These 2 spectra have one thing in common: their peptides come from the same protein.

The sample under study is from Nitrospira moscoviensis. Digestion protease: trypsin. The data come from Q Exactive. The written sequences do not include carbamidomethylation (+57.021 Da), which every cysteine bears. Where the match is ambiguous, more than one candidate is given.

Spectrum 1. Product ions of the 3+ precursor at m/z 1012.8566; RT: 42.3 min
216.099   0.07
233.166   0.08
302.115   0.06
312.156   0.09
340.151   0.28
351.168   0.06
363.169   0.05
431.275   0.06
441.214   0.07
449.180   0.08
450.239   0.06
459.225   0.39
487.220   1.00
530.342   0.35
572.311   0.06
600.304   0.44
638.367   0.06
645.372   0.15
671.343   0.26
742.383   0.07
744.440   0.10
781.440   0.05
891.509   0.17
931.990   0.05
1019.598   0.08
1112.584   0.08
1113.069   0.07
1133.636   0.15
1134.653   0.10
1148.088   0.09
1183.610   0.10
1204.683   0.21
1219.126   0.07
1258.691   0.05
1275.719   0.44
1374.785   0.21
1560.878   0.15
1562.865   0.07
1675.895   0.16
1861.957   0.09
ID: (-17.03)-QDLFLAAASQFWDWVAANKFVDVQKR
Confidence: 0.99
Fragment ions:
216.099   0.07 (internal SQ)
233.166   0.08 (?)
302.115   0.06 (internal WD)
312.156   0.09 (a3)
340.151   0.28 (b3)
351.168   0.06 (?)
363.169   0.05 (internal SQF)
431.275   0.06 (y3)
441.214   0.07 (?)
449.180   0.08 (internal FWD)
450.239   0.06 (?)
459.225   0.39 (a4)
487.220   1.00 (b4)
530.342   0.35 (y4)
572.311   0.06 (a5)
600.304   0.44 (b5)
638.367   0.06 (y11(2+))
645.372   0.15 (y5)
671.343   0.26 (b6)
742.383   0.07 (b7)
744.440   0.10 (y6)
781.440   0.05 (?)
891.509   0.17 (y7)
931.990   0.05 (?)
1019.598   0.08 (y8)
1112.584   0.08 (y18(2+))
1113.069   0.07 (?)
1133.636   0.15 (y9)
1134.653   0.10 (?)
1148.088   0.09 (y19(2+))
1183.610   0.10 (y20(2+))
1204.683   0.21 (y10)
1219.126   0.07 (y21(2+))
1258.691   0.05 (y11-NH3)
1275.719   0.44 (y11)
1374.785   0.21 (y12)
1560.878   0.15 (y13)
1562.865   0.07 (?)
1675.895   0.16 (y14)
1861.957   0.09 (y15)

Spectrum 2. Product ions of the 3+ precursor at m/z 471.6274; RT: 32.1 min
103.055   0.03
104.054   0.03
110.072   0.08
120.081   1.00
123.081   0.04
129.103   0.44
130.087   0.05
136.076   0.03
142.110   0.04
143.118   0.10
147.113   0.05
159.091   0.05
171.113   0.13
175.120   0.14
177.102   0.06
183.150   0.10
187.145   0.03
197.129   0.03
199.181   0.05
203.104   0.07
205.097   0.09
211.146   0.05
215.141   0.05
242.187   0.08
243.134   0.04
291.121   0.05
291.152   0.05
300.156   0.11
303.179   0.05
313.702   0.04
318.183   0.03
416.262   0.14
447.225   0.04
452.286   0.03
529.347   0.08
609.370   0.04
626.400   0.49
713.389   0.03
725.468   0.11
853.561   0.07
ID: FGLELKVPLLQR
Confidence: 0.99
Fragment ions:
103.055   0.03 (?)
104.054   0.03 (?)
110.072   0.08 (?)
120.081   1.00 (imm F)
123.081   0.04 (?)
129.103   0.44 (?)
130.087   0.05 (?)
136.076   0.03 (?)
142.110   0.04 (?)
143.118   0.10 (internal GL-CO)
147.113   0.05 (?)
159.091   0.05 (?)
171.113   0.13 (internal GL)
175.120   0.14 (y1)
177.102   0.06 (a2)
183.150   0.10 (internal PL-CO)
187.145   0.03 (?)
197.129   0.03 (internal VP)
199.181   0.05 (?)
203.104   0.07 (?)
205.097   0.09 (b2)
211.146   0.05 (internal PL)
215.141   0.05 (internal LE-CO)
242.187   0.08 (internal LK)
243.134   0.04 (internal LE)
291.121   0.05 (?)
291.152   0.05 (?)
300.156   0.11 (internal GLE)
303.179   0.05 (y2)
313.702   0.04 (y5(2+))
318.183   0.03 (b3)
416.262   0.14 (y3)
447.225   0.04 (b4)
452.286   0.03 (internal PLLQ)
529.347   0.08 (y4)
609.370   0.04 (y5-NH3)
626.400   0.49 (y5)
713.389   0.03 (?)
725.468   0.11 (y6)
853.561   0.07 (y7)

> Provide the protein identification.
Putative Outer membrane efflux protein (NITMOv2_4293, A0A0K2GI97).

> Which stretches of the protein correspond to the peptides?
QDLFLAAASQFWDWVAANKFVDVQKR (182-207), FGLELKVPLLQR (354-365).

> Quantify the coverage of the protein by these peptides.
38 of 492 amino acid residues (8%).